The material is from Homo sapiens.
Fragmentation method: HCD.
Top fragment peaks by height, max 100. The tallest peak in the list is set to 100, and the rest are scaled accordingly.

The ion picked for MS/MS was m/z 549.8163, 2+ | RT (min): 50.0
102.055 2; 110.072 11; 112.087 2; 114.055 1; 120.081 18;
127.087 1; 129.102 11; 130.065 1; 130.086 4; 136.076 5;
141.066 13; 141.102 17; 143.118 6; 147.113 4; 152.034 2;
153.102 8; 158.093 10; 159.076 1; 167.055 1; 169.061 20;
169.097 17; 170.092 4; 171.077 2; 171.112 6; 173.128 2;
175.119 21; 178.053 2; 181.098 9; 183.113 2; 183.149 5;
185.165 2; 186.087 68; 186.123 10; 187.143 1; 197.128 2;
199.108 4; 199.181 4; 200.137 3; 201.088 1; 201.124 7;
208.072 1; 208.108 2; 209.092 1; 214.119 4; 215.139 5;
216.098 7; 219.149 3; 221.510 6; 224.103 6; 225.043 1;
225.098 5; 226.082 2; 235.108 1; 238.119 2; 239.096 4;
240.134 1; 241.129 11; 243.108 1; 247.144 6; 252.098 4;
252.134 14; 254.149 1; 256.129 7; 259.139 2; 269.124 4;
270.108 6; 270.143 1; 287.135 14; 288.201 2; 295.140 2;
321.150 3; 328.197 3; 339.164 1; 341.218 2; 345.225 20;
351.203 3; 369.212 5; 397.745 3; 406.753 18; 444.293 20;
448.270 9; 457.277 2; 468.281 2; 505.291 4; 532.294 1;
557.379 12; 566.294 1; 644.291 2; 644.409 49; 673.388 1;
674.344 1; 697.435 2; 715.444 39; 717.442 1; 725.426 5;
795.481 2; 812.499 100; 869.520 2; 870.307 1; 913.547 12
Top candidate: ANTPASLVGLR
ID confidence: 0.99
Alternatives: none
Modified residues: none
Mass error: -1.1 ppm
Protein match: Syntenin-2 (SDCBP2, Q9H190)
Position in protein: 137-147
Organism: Homo sapiens
Order not fixed by the main ion series: A1-N2
Peak assignments: 175.119 -> y(1), 288.201 -> y(2), 345.225 -> y(3), 444.293 -> y(4), 557.379 -> y(5), 644.409 -> y(6), 715.444 -> y(7), 812.499 -> y(8), 406.753 -> y(8)(2+), 913.547 -> y(9), 457.277 -> y(9)(2+), 186.087 -> b(2), 287.135 -> b(3), 328.197 -> y(3)-NH3, 697.435 -> y(7)-H2O, 397.745 -> y(8)-H2O(2+), 448.270 -> y(9)-H2O(2+), 505.291 -> y(10)-H2O(2+), 169.061 -> b(2)-NH3, 269.124 -> b(3)-H2O, 270.108 -> b(3)-NH3, 158.093 -> a(2), 259.139 -> a(3), 141.066 -> AS-H2O internal, 141.102 -> PA-CO internal, 143.118 -> GL-CO internal, 159.076 -> AS internal, 169.097 -> PA internal, 171.112 -> GL internal, 173.128 -> SL-CO internal, 181.098 -> TP-H2O internal, 183.113 -> SL-H2O internal, 199.108 -> TP internal, 201.124 -> SL internal, 216.098 -> NT internal, 238.119 -> PAS-H2O internal, 252.134 -> TPA-H2O internal, 256.129 -> PAS internal, 270.143 -> TPA internal, 369.212 -> PASL internal, 468.281 -> PASLV internal, 112.087 -> immonium R-NH3